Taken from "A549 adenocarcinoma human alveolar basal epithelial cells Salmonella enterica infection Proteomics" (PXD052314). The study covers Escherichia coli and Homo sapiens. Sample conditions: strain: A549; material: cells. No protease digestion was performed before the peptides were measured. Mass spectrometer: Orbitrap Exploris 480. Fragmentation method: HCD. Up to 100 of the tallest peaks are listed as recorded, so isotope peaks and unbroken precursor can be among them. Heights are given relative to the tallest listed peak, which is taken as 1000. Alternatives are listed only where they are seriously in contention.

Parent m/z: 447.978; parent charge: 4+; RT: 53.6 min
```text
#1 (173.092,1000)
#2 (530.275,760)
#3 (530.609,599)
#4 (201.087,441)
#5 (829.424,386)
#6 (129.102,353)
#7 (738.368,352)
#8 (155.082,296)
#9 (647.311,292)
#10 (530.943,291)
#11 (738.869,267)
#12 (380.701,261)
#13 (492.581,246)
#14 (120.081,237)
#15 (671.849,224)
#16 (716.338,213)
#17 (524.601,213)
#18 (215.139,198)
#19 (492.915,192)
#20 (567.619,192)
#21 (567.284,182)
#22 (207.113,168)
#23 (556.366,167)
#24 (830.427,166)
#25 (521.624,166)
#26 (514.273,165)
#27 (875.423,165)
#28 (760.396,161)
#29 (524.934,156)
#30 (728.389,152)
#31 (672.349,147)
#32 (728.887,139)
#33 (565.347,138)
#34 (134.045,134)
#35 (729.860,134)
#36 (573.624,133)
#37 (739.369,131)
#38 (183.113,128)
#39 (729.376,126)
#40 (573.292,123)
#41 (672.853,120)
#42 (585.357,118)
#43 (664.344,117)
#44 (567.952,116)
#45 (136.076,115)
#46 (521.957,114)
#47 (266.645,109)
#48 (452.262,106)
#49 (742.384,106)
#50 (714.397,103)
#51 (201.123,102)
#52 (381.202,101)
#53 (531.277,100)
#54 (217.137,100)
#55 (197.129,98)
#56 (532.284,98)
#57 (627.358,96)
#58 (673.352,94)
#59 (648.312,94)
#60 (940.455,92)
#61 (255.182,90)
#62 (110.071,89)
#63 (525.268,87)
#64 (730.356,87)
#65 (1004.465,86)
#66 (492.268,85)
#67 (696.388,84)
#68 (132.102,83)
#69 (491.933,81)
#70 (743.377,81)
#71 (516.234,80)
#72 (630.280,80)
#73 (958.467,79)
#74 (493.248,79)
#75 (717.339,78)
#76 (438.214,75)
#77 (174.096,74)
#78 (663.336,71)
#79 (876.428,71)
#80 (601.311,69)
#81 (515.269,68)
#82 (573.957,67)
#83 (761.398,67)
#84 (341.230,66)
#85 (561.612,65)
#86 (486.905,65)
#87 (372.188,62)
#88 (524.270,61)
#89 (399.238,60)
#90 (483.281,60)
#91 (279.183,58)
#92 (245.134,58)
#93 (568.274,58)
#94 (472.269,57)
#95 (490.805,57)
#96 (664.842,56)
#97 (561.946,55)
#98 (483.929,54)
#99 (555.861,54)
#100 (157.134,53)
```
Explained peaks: 134.045 y(1), 173.092 a(2), 174.096 a(2) 13C, 201.087 b(2), 217.137 internal LM-28, 245.134 internal LM, 266.645 y(4)(2+), 341.230 internal IAR, 372.188 y(6)-17(2+), 380.701 y(6)(2+), 381.202 y(6)(2+) 13C, 438.214 y(7)(2+), 472.269 internal ARLM, 492.581 y(12)(3+), 492.915 y(12)(3+) 13C, 493.248 y(12)(3+) 13C2, 514.273 y(4)-18, 530.275 y(13)(3+), 530.609 y(13)(3+) 13C, 530.943 y(13)(3+) 13C2, 531.277 y(13)(3+) 13C3, 573.292 y(14)(3+), 573.624 y(14)(3+) 13C, 573.957 y(14)(3+) 13C2, 630.280 y(5)-17, 647.311 y(5), 648.312 y(5) 13C, 729.860 y(12)-17(2+), 730.356 y(12)-17(2+) 13C, 738.368 y(12)(2+), 738.869 y(12)(2+) 13C, 739.369 y(12)(2+) 13C2, 742.384 y(6)-18, 760.396 y(6), 761.398 y(6) 13C, 875.423 y(7), 876.428 y(7) 13C, 1004.465 y(8)
Ranked matches:
1. AEIARLMEDLDRNKD (0.99)
Theoretical neutral mass: 1787.8836 Da | Bonds covered: 9 of 14 | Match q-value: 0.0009 | Species: Homo sapiens | Neutral mass: 1787.883 Da | Residues whose order the peaks leave open: A4-M7, R12-K14